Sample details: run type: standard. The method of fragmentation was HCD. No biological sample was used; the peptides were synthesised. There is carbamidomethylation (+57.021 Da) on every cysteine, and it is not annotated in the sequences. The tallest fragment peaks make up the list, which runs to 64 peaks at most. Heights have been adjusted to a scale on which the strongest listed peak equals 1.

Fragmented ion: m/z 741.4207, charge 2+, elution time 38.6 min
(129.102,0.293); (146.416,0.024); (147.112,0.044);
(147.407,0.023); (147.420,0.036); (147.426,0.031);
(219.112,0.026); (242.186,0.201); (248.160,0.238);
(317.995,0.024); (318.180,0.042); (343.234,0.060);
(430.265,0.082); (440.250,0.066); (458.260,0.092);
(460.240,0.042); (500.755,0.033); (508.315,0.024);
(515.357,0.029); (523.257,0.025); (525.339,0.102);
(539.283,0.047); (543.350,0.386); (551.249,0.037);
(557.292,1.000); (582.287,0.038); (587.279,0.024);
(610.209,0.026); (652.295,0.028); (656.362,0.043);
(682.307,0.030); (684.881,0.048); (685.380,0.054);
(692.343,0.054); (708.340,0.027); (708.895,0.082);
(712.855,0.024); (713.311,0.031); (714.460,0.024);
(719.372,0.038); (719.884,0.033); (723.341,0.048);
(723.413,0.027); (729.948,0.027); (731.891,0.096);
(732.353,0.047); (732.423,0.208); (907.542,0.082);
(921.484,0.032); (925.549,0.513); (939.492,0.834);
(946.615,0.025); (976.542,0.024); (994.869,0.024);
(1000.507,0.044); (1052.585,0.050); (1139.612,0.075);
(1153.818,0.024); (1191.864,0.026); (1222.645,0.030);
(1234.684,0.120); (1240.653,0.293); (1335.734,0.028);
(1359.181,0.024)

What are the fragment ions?
m/z 147.112: y1
m/z 248.160: y2
m/z 460.240: y4
m/z 557.292: y5
m/z 656.362: y6
m/z 939.492: y8
m/z 1052.585: y9
m/z 1139.612: y10
m/z 1240.653: y11
m/z 684.881: y12²⁺
m/z 242.186: b2
m/z 343.234: b3
m/z 430.265: b4
m/z 543.350: b5
m/z 925.549: b8
m/z 1234.684: b11
m/z 1335.734: b12
m/z 129.102: y1-H2O
m/z 539.283: y5-H2O
m/z 921.484: y8-H2O
m/z 1222.645: y11-H2O
m/z 525.339: b5-H2O
m/z 907.542: b8-H2O
m/z 515.357: a5
m/z 732.423: prec-H2O²⁺
m/z 692.343: int PWVPPD
m/z 685.380: y12²⁺+i

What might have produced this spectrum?
1) LKTSLPWVPPDTK [99%]

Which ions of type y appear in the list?
y1, y2, y4, y5, y6, y8, y9, y10, y11 and y12.

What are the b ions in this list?
b2, b3, b4, b5, b8, b11 and b12.